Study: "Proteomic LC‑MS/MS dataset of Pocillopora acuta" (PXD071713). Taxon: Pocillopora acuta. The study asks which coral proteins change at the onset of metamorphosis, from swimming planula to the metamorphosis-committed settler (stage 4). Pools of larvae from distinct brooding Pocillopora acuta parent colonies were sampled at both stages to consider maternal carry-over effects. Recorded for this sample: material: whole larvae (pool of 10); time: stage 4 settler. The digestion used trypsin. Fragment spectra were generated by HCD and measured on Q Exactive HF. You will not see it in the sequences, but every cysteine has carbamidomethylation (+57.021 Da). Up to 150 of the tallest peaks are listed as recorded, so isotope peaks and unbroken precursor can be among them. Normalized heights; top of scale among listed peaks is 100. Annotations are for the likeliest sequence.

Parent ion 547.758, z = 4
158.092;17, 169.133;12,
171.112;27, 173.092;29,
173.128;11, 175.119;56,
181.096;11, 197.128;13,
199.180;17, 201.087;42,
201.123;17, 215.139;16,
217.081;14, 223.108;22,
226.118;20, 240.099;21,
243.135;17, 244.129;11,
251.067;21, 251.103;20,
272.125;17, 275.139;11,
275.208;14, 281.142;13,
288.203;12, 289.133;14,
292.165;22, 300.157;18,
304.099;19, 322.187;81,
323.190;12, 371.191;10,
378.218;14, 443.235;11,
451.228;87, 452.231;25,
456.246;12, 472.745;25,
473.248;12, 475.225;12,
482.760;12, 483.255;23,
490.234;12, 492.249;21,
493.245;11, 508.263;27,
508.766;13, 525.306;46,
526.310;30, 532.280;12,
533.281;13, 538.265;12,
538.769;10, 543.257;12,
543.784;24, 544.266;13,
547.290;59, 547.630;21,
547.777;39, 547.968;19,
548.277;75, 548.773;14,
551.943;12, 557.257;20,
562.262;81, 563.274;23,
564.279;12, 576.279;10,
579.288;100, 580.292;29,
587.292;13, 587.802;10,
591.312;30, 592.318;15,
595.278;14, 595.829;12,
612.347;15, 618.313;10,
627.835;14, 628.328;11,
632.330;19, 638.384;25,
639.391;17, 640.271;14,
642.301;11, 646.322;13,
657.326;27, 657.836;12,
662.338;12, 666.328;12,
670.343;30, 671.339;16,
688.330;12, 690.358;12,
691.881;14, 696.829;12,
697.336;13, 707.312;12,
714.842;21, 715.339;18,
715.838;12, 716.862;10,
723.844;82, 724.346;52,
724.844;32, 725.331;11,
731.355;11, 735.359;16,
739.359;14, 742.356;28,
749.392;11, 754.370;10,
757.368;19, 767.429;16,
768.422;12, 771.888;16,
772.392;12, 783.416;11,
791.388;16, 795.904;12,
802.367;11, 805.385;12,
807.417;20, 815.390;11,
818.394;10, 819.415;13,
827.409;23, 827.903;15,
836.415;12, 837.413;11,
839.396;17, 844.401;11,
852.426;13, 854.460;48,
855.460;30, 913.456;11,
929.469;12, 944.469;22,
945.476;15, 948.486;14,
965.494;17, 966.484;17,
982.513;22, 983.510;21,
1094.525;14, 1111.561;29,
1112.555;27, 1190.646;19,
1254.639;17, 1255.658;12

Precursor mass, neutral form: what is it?
Result 2187.003 Da; calc: (m/z − 1.00728) × 4.

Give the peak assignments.
175.119  y_1 +R
322.187  y_2 +F
451.228  y_3 +E
226.118  y_3^2
579.288  y_4 +Q
742.356  y_5 +Y
251.103  b_2 +YS
595.278  b_5 +DKT
807.417  b_7 +IV
944.469  b_8 +H
472.745  b_8^2
508.263  b_9^2 +A
543.784  b_10^2 +A
587.292  b_11^2 +S
666.328  b_13^2 +GT
723.844  b_14^2 +D
805.385  b_15^2 +Y
158.092  y_1-NH3
562.262  y_4-NH3
281.142  y_4-H2O^2
725.331  y_5-NH3
839.396  y_15-NH3^2
289.133  b_5-H2O^2
690.358  b_6-H2O
657.326  b_13-H2O^2
714.842  b_14-H2O^2
223.108  a_2
543.257  p-H2O^4
197.128  internal TI-H2O
215.139  internal TI
217.081  internal TD
244.129  internal DK
323.190  y_2+i
452.231  y_3+i
473.248  b_8^2+i
508.766  b_9^2+i
580.292  y_4+i
715.339  b_14-H2O^2+i
715.838  b_14-H2O^2+2i
724.346  b_14^2+i
724.844  b_14^2+2i
945.476  b_8+i

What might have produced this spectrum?
YSDKTIVHAASGTDYQEFR
Probability correct: 0.90

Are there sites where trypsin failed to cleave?
missed=1; after K4.

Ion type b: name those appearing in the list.
b2, b5, b7, b8, b9, b10, b11, b13, b14 and b15.

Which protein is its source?
Coactosin-like protein (pdam_00003627, A0A3M6V211, Pocillopora damicornis), residues 30 to 48 (not unique: other genes encoding it, 1).

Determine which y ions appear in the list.
y1, y2, y3, y4 and y5.